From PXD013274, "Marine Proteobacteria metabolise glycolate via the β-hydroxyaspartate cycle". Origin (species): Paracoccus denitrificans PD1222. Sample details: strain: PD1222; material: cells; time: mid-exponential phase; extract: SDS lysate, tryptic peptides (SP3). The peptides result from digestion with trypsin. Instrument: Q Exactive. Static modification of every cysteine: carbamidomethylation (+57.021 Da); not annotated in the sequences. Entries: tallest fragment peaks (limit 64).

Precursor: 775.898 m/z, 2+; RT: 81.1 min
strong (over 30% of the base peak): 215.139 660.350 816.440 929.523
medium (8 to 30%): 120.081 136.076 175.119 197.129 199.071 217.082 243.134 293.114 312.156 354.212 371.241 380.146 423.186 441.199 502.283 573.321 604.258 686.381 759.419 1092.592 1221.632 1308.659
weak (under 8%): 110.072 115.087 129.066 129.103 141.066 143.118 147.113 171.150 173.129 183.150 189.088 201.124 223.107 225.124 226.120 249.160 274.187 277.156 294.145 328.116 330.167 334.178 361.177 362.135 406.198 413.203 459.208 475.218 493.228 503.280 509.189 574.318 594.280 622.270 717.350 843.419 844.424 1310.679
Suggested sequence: ELSEYLGVSAMPVR (prob. 0.99)
PTMs: none | Bonds covered: 12 of 13 | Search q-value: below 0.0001 | Protein match: Transcriptional regulator, GntR family (Pden_3573, A1B7Z7) | Protein positions: 48-61 | Protein's organism: Paracoccus denitrificans | Measured neutral mass: 1549.781 Da
Assigned peaks:
immonium Y	136.076
internal LS-CO	173.129
y1	175.119
internal SE-CO	189.088
internal PV	197.129
internal SE-H2O	199.071
internal LS	201.124
a2	215.139
internal SE	217.082
b2-H2O	225.124
b2	243.134
internal YL-CO	249.160
y2	274.187
internal YL	277.156
internal EY	293.114
b3-H2O	312.156
b3	330.167
internal YLG	334.178
y3-NH3	354.212
internal SEY-H2O	362.135
y3	371.241
internal SEY	380.146
internal EYL	406.198
b4-H2O	441.199
b4	459.208
internal LSEY	493.228
y4	502.283
y5	573.321
a5	594.280
b5-H2O	604.258
b5	622.270
y6	660.350
b6-H2O	717.350
y7	759.419
y8	816.440
y9	929.523
y10	1092.592
y11	1221.632
y12	1308.659